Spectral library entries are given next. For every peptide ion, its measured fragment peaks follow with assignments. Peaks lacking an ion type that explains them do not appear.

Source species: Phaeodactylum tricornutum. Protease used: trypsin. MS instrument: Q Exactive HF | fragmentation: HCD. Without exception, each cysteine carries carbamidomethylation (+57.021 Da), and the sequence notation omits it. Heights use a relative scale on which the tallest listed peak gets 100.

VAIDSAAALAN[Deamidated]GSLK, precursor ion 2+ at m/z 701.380
129.1024 [100] (y1-18)
130.0865 [35] (y1-17)
143.1182 [60] (a2)
147.1127 [66] (y1)
171.1129 [80] (b2)
244.0934 [23] (int. AN[Deamidated]G)
260.1964 [12] (y2)
300.1546 [28] (int. AID)
301.1514 [13] (int. SAAA)
345.1389 [10] (int. DSAA)
347.2304 [21] (y3)
373.1702 [13] (int. N[Deamidated]GSL)
404.2496 [77] (y4)
519.2786 [87] (y5)
590.3131 [65] (y6)
703.3950 [31] (y7)
774.4292 [46] (y8)
845.4855 [39] (y9)
916.4970 [9] (y10)
1003.5364 [12] (y11)
1118.5615 [35] (y12)
Probability: 0.99